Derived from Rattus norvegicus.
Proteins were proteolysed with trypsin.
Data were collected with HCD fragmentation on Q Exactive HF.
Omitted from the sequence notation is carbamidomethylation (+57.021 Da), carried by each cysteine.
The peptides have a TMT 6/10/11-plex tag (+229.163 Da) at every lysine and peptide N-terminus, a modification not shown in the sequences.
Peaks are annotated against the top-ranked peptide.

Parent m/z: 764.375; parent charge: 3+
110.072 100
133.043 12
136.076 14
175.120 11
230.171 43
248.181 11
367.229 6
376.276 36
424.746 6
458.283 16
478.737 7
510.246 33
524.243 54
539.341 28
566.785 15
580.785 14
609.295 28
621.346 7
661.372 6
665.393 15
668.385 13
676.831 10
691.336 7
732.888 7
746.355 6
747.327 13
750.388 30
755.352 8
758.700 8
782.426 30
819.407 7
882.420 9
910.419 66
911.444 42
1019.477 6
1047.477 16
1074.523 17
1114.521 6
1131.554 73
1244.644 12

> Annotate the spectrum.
{"y1 +K": 376.276, "y2 +Y": 539.341, "y3 +E": 668.385, "y4 +N": 782.426, "y6 +YE": 1074.523, "y7 +G": 1131.554, "y8 +I": 1244.644, "b2 +LD": 458.283, "b3 +Y": 621.346, "b4 +E": 750.388, "b5 +C": 910.419, "b6 +H": 1047.477, "b6^2+": 524.243, "b7^2+ +I": 580.785, "b8^2+ +G": 609.295, "b10^2+ +YE": 755.352, "y7-17": 1114.521, "a5": 882.420, "a6": 1019.477, "p-17^3+": 758.700, "H immonium": 110.072, "C(cam) immonium": 133.043, "Y immonium": 136.076, "whole tag": 230.171}

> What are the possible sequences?
LDYECHIGYENEYK 99%

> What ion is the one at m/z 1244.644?
The annotation at m/z 1244.644 is y8, which stands for the last 8 residues (IGYENEYK), charge 1+.

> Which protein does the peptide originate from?
Complement factor H (Cfh, Q91YB6), residues 532 to 545.

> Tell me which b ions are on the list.
b2, b3, b4, b5, b6, b7, b8 and b10.